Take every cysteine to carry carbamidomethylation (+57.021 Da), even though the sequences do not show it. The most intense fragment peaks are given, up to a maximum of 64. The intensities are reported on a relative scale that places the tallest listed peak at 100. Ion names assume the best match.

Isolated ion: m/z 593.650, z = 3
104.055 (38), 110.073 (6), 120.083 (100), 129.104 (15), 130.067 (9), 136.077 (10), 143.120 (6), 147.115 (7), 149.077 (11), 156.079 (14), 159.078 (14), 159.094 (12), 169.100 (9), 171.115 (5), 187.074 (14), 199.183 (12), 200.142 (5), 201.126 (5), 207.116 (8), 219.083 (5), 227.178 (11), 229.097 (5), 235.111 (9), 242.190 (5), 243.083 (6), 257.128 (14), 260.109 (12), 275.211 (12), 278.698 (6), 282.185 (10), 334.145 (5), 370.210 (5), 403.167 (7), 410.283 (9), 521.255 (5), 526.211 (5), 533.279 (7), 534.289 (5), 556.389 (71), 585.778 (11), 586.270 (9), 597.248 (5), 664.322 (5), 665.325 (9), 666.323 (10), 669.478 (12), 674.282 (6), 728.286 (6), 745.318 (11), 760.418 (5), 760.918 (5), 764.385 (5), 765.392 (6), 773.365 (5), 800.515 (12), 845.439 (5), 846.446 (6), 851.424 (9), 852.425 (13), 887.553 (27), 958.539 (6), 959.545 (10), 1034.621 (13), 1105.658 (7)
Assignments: 104.055 is M immonium, 120.083 is F immonium, 129.104 is y1-H2O+, 147.115 is y1+, 159.094 is W immonium, 169.100 is internal PA, 207.116 is internal FS-CO, 219.083 is internal SM, 229.097 is internal NGG, 235.111 is internal FS, 242.190 is internal IK, 243.083 is b2-NH3+, 260.109 is b2+, 275.211 is y2+, 278.698 is y5++, 282.185 is internal IPA, 410.283 is internal PAIK, 556.389 is y5+, 669.478 is y6+, 674.282 is b6+, 728.286 is b7-NH3+, 745.318 is b7+, 760.418 is y14++, 760.918 is y14++ M+1, 800.515 is y7+, 887.553 is y8+, 1034.621 is y9+, 1105.658 is y10+
Likeliest peptide: MQNGGWAFSMIPAIKK
Conf.: firm
Other candidates: none found
Mods: none; Molecular formula: C81H127N21O20S2; Monoisotopic mass: 1777.9008 Da; Explained intensity: 61%; Bond coverage: 9 of 15; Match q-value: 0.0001; Order taken from the database: M1-Q2, N3-W6, P12-I14

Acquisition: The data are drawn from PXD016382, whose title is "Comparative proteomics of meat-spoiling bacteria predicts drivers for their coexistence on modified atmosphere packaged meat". For digestion, trypsin was used. Acquired on Q Exactive HF-X with HCD.